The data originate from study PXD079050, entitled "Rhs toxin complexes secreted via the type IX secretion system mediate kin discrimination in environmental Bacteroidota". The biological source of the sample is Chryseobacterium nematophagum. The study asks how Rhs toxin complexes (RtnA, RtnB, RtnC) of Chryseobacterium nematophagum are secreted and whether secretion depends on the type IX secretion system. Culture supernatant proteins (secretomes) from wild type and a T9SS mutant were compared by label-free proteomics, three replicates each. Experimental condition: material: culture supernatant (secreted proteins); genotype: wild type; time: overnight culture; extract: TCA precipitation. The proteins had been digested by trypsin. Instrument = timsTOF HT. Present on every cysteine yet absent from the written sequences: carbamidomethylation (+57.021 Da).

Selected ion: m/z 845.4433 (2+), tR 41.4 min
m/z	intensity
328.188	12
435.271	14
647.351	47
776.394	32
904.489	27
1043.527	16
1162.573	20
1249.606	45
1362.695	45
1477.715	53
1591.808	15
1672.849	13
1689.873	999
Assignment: VIDLSEEKEPDIFR [almost certain]
Bonds covered: 8 of 13
Protein match: Phosphoenolpyruvate carboxykinase (ATP) (pckA, A0A3M7TBK3)
Taxon: Chryseobacterium nematophagum
Stretches of unproven order: V1-I2, P10-D11, I12-R14
Fragment annotation: 435.271 (y3), 647.351 (y5), 776.394 (y6), 904.489 (y7), 1162.573 (y9), 1249.606 (y10), 1362.695 (y11), 1477.715 (y12), 328.188 (b3), 1043.527 (b9), 1689.873 (precursor)